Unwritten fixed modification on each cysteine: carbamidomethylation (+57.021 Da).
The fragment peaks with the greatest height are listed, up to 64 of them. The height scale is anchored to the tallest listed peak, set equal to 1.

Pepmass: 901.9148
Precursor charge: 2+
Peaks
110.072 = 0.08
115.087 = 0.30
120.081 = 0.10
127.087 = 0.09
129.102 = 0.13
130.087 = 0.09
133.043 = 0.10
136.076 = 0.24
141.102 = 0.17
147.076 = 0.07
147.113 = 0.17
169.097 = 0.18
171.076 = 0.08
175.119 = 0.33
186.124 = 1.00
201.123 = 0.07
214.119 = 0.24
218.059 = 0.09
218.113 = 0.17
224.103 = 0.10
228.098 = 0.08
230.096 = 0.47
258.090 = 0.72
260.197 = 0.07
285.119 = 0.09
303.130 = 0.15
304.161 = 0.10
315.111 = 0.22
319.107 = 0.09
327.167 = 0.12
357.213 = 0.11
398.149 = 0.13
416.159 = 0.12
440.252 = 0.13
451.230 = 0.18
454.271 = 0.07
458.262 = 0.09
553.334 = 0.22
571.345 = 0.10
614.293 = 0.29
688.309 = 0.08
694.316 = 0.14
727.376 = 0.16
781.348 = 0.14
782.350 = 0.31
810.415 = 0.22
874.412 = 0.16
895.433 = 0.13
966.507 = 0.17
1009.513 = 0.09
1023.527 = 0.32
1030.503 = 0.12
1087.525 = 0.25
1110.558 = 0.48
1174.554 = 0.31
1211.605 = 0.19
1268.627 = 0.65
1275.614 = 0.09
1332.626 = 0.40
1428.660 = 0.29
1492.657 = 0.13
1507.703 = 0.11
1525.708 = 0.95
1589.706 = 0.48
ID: NVPCGTSGGVM[Oxidation]IYFER
Assignment confidence: very high
PTMs: oxidation on M11
Calculated mass: 1801.8127 Da
Precursor mass error: +1.3 ppm
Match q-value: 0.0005
Precursor neutral mass: 1801.815 Da
Order taken from the database: N1-V2, G9-V10
Peak identities: 175.119 [y1], 304.161 [y2], 451.230 [y3], 614.293 [y4], 727.376 [y5], 874.412 [y6], 1030.503 [y8], 1087.525 [y9], 1174.554 [y10], 1275.614 [y11], 1332.626 [y12], 1492.657 [y13], 1589.706 [y14], 214.119 [b2], 810.415 [y6-CH4SO], 966.507 [y8-CH4SO], 1023.527 [y9-CH4SO], 1110.558 [y10-CH4SO], 1211.605 [y11-CH4SO], 1268.627 [y12-CH4SO], 1428.660 [y13-CH4SO], 1525.708 [y14-CH4SO], 186.124 [a2], 303.130 [GTSG internal], 315.111 [PCG internal], 319.107 [CGT internal], 416.159 [PCGT internal], 120.081 [immonium F], 133.043 [immonium C(cam)], 136.076 [immonium Y]

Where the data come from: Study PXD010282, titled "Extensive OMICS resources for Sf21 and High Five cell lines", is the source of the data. The study's record names Spodoptera frugiperda and Trichoplusia ni. Recorded for this sample: strain: Sf21; material: cells; extract: tryptic peptides, high pH reversed-phase prefractionated; method: MaxQuant Andromeda peak list, HCD FTMS. Proteolysis: trypsin. These are deconvoluted peaks, so an ion of higher charge, the precursor included, can appear at its 1+ m/z.